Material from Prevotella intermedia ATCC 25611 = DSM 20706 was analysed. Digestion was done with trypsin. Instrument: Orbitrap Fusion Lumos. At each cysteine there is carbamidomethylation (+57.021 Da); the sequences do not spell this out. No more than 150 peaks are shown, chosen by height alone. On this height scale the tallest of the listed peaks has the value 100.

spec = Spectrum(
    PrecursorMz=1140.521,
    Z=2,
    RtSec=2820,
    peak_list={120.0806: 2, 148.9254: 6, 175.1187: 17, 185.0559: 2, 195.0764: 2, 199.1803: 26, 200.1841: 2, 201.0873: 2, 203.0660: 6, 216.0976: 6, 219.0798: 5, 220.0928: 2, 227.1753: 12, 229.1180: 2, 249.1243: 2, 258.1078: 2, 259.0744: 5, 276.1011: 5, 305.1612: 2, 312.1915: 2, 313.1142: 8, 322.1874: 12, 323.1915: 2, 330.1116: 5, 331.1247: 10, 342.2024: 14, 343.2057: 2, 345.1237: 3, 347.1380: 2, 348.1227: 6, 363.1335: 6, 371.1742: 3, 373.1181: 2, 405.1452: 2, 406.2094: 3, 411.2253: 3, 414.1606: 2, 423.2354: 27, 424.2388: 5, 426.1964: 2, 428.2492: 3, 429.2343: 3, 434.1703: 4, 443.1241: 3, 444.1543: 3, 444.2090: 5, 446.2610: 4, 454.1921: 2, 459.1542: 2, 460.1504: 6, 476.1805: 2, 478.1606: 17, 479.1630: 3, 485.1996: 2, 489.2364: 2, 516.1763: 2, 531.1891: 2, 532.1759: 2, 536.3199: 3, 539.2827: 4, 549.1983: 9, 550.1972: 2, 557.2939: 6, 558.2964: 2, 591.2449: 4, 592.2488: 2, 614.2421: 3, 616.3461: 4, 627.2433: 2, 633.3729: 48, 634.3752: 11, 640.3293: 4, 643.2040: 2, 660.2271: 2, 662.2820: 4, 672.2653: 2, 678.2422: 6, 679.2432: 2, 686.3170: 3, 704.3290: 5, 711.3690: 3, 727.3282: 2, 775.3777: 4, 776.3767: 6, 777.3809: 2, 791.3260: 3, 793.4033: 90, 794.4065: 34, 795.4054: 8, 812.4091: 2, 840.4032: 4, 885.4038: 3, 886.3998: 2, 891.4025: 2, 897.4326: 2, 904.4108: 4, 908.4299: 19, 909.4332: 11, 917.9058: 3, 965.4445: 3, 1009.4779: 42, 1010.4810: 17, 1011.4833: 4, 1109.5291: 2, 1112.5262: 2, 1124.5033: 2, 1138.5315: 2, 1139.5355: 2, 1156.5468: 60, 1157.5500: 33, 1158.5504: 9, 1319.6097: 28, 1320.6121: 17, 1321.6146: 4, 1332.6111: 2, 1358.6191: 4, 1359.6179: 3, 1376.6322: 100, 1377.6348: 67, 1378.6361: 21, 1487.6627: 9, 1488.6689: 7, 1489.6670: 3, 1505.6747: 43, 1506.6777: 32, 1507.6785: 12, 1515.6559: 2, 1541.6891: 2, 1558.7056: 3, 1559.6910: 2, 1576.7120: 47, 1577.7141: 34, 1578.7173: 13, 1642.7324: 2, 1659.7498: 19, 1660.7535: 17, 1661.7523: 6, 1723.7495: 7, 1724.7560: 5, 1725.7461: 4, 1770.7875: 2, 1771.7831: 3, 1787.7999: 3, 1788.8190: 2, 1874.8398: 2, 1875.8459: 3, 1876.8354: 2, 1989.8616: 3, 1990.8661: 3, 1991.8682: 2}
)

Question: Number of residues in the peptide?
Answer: The peptide has 19 residues.

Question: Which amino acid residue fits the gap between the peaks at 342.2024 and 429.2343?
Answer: Spacing 87.0319 -> serine (S), residue mass 87.0320.

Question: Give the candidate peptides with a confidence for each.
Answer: LIDSQM(+15.99)AEGYFTDCPITFR [confident, 99%]

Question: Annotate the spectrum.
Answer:
120.0806 imm. F
175.1187 y1
185.0559 int. DS-18
199.1803 a2
200.1841 a2+i
201.0873 int. AE
203.0660 int. DS
216.0976 int. SQ
219.0798 int. M(+15.99)A
227.1753 b2
229.1180 int. ID
249.1243 int. FT
258.1078 int. AEG
276.1011 int. QM(+15.99)
305.1612 y2-17
312.1915 int. PIT
313.1142 int. DSQ-18
322.1874 y2
323.1915 y2+i
330.1116 int. M(+15.99)AE-18
331.1247 int. DSQ
342.2024 b3
343.2057 b3+i
345.1237 int. SQM(+15.99)-18
347.1380 int. QM(+15.99)A
348.1227 int. M(+15.99)AE
363.1335 int. SQM(+15.99)
371.1742 int. CPI
373.1181 int. DCP
405.1452 int. M(+15.99)AEG
406.2094 y3-17
411.2253 b4-18
423.2354 y3
424.2388 y3+i
429.2343 b4
434.1703 int. SQM(+15.99)A
444.2090 int. IDSQ
476.1805 int. QM(+15.99)AE
478.1606 int. DSQM(+15.99)
479.1630 int. DSQM(+15.99)+i
536.3199 y4
539.2827 b5-18
557.2939 b5
558.2964 b5+i
616.3461 y5-17
633.3729 y5
634.3752 y5+i
640.3293 b6-64
686.3170 b6-18
704.3290 b6
711.3690 b7-64
776.3767 y6-17
777.3809 y6-17+i
793.4033 y6
794.4065 y6+i
795.4054 y6+2i
891.4025 y7-17
897.4326 b9-64
904.4108 b8
908.4299 y7
909.4332 y7+i
1009.4779 y8
1010.4810 y8+i
1011.4833 y8+2i
1124.5033 b10
1138.5315 y9-18
1139.5355 y9-18+i
1156.5468 y9
1157.5500 y9+i
1158.5504 y9+2i
1319.6097 y10
1320.6121 y10+i
1321.6146 y10+2i
1358.6191 y11-18
1359.6179 y11-18+i
1376.6322 y11
1377.6348 y11+i
1378.6361 y11+2i
1505.6747 y12
1506.6777 y12+i
1507.6785 y12+2i
1558.7056 y13-18
1576.7120 y13
1577.7141 y13+i
1578.7173 y13+2i
1659.7498 y14-64
1660.7535 y14-64+i
1661.7523 y14-64+2i
1723.7495 y14
1724.7560 y14+i
1725.7461 y14+2i
1787.7999 y15-64
1874.8398 y16-64
1875.8459 y16-64+i
1876.8354 y16-64+2i
1989.8616 y17-64
1990.8661 y17-64+i
1991.8682 y17-64+2i

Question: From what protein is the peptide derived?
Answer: Hydrolase (CTM59_11390, A0A2M8M8C3), residues 637 to 655; number of other genes with the same peptide: 12.

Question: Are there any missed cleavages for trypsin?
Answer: The peptide contains none.

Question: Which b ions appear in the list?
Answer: b2, b3, b4, b5, b6, b8 and b10.